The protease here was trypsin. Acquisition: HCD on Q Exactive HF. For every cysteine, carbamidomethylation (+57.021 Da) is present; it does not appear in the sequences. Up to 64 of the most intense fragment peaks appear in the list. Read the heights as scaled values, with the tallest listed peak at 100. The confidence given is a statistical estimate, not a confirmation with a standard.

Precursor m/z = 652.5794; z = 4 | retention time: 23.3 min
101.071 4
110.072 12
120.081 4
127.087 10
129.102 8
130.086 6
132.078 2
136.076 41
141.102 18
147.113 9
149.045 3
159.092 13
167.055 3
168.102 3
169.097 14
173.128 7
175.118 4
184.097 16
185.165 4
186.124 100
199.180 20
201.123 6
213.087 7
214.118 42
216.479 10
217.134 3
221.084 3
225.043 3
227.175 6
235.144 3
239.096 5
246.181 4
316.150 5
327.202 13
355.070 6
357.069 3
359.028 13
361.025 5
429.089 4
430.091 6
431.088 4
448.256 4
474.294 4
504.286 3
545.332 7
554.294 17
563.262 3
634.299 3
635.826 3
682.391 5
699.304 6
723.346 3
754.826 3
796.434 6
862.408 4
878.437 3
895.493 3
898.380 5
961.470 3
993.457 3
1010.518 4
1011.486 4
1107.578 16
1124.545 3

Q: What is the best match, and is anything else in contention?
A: NVIIWGNHSSTQYPDVNHAK[Succinyl]VK
Estimated probability: 99%

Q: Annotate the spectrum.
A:
186.12	a2
214.12	b2
136.08	imm(Y)
199.18	int II-CO
554.29	y9^2+
1107.58	y9
327.20	b3
159.09	imm(W)
110.07	imm(H)
147.11	y1
129.10	y1-H2O
545.33	y4
213.09	int PD
227.18	int II
796.43	y6
130.09	y1-NH3
682.39	y5
101.07	imm(Q)
474.29	y3
246.18	y2
1010.52	y8
448.26	y7^2+
723.35	y18^3+
634.30	int PDVNHA
635.83	y10^2+
895.49	y7
563.26	int PDVNH

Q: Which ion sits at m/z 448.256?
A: The ion at m/z 448.256 is y7^2+, corresponding to the last 7 residues (VNHAKVK), charge 2+.

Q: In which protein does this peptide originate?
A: Malate dehydrogenase, cytoplasmic (Mdh1, P14152), residues 180 to 201.

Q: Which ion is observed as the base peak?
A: The ion a2 gives the peak at m/z 186.124; it corresponds to the first 2 residues (NV), charge 1+, minus CO.

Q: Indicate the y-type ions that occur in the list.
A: y1, y2, y3, y4, y5, y6, y7, y8, y9, y10 and y18.